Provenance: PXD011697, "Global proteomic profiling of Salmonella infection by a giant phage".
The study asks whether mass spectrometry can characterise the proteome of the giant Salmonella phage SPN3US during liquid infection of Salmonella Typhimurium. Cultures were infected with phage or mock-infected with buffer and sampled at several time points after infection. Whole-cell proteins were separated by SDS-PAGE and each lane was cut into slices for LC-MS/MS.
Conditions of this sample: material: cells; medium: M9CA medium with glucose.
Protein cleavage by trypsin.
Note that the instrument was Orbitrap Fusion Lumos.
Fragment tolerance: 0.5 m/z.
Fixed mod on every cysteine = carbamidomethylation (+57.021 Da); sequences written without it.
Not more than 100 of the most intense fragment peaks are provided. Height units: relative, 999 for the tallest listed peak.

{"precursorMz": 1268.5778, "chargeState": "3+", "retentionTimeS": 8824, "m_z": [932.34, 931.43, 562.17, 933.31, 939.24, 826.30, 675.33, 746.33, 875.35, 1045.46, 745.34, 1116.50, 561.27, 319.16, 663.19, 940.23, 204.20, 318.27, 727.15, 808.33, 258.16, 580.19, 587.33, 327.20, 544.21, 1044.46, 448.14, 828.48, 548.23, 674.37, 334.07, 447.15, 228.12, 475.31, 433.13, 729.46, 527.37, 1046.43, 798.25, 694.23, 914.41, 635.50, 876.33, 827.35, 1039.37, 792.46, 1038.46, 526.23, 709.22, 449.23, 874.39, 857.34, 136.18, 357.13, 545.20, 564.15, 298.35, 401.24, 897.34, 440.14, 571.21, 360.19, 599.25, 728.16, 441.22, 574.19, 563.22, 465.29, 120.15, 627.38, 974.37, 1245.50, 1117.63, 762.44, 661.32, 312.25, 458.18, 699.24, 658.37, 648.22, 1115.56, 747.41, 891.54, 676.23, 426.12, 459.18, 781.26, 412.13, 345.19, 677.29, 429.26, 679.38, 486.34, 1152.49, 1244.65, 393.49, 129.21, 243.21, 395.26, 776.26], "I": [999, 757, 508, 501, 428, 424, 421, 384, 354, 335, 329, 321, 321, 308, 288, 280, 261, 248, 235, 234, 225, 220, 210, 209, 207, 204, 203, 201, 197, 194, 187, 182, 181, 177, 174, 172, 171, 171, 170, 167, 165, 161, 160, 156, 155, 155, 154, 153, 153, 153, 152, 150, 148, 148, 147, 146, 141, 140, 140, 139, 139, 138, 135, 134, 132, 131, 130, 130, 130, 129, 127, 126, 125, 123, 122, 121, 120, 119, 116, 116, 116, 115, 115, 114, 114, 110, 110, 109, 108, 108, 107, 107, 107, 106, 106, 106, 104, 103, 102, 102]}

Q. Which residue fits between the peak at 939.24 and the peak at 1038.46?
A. Peak-to-peak difference 99.22; matches valine (V), residue mass 99.07.

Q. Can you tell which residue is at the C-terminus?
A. Lysine, written K.

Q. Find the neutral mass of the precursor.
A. M = (m/z − 1.00728) × 3 = 3802.712 Da.

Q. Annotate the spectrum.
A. 204.20 y2 | 318.27 y3 | 561.27 y5 | 674.37 y6 | 745.34 y7 | 874.39 y8 | 931.43 y9 | 1044.46 y10 | 1115.56 y11 | 1244.65 y12 | 580.19 b5 | 727.15 b6 | 826.30 b7 | 939.24 b8 | 1038.46 b9 | 1152.49 b10 | 429.26 y4-18 | 544.21 y5-17 | 914.41 y9-17 | 562.17 b5-18 | 709.22 b6-18 | 808.33 b7-18 | 699.24 a6 | 798.25 a7 | 447.15 y4 or b4-18 | 120.15 F immonium | 563.22 b5-18 13C | 728.16 b6 13C | 827.35 b7 13C | 940.23 b8 13C

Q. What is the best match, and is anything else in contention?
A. YDDADM[Oxidation]VIVNTCGFIDSAVQESLEAIGEALNENGK (0.99)

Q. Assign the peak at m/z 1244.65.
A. m/z 1244.65, ion y12, the last 12 residues (EAIGEALNENGK), charge 1+.

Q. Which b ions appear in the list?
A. b5, b6, b7, b8, b9 and b10.

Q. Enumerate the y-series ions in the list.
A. y2, y3, y5, y6, y7, y8, y9, y10, y11 and y12.

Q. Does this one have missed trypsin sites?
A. No.